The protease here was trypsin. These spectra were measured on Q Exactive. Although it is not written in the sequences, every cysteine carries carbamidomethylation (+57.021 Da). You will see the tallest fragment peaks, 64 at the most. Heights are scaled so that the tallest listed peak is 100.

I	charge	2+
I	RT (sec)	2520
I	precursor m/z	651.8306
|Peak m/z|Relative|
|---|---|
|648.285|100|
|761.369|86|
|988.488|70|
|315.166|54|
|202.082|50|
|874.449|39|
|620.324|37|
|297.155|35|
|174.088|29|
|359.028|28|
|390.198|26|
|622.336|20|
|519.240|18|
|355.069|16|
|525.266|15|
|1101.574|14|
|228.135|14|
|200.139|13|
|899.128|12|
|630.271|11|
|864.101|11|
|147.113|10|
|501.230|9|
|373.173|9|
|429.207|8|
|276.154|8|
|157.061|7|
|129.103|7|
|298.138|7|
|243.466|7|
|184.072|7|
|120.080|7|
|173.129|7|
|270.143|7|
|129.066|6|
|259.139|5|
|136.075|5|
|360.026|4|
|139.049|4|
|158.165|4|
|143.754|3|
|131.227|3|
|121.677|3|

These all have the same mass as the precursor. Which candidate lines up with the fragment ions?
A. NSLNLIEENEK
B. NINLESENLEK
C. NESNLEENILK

Answer: A
b and y ions matched in the spectrum: 12 for A, 3 for B and 1 for C.

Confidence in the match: 99%
Fragment annotation:
  129.103 y(1)-H2O
  147.113 y(1)
  174.088 a(2)
  184.072 b(2)-H2O
  200.139 LN-CO internal
  202.082 b(2)
  228.135 LN internal
  276.154 y(2)
  297.155 b(3)-H2O
  298.138 b(3)-NH3
  315.166 b(3)
  373.173 y(3)-NH3
  390.198 y(3)
  429.207 b(4)
  501.230 y(4)-H2O
  519.240 y(4)
  525.266 b(5)-NH3
  630.271 y(5)-H2O
  648.285 y(5)
  761.369 y(6)
  874.449 y(7)
  988.488 y(8)
  1101.574 y(9)